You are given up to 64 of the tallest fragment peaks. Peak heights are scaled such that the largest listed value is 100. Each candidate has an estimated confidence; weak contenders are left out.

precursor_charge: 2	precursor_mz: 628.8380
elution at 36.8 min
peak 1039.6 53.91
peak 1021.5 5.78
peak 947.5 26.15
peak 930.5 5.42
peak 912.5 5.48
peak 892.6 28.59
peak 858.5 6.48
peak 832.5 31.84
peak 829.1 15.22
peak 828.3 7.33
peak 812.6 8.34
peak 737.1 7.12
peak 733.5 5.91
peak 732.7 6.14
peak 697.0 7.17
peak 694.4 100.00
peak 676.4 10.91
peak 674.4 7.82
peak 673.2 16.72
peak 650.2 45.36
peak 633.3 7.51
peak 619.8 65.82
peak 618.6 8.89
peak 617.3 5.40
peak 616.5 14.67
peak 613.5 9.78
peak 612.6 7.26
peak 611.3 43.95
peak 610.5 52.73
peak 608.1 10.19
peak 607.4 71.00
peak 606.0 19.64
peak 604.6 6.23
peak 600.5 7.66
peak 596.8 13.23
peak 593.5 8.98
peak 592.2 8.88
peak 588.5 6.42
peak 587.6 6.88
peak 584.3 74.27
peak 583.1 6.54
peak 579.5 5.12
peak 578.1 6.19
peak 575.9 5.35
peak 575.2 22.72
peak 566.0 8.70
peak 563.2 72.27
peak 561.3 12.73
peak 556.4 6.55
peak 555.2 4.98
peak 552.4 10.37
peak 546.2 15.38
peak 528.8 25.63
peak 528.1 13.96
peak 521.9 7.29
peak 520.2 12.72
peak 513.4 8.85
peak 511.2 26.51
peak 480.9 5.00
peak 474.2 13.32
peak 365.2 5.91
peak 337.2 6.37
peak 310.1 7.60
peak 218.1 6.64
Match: VPLPSLSPTM[Oxidation]QA
Confidence: low, 60%
Other candidates: anything else - low, 40%
Neutral mass: 1255.661 Da
Peak labels: 694.4: b7+, 563.2: y5+, 607.4: b6+, 619.8: precursor-H2O++, 1039.6: b10+, 650.2: y6+, 892.6: b9+, 947.5: y9+, 546.2: y5-NH3+, 676.4: b7-H2O+, 310.1: b3+, 633.3: y6-NH3+, 218.1: y2+, 365.2: y3+, 1021.5: b10-H2O+, 930.5: y9-NH3+

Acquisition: Species sampled: Homo sapiens. Recorded for this sample: strain: HEK293T; material: cells; treatment: bait: MALAT1-targeting guide RNA; method: CARPID proximity labelling, LC-MS/MS. Digestion: trypsin. The fragment scans are low resolution (about ±0.5 m/z).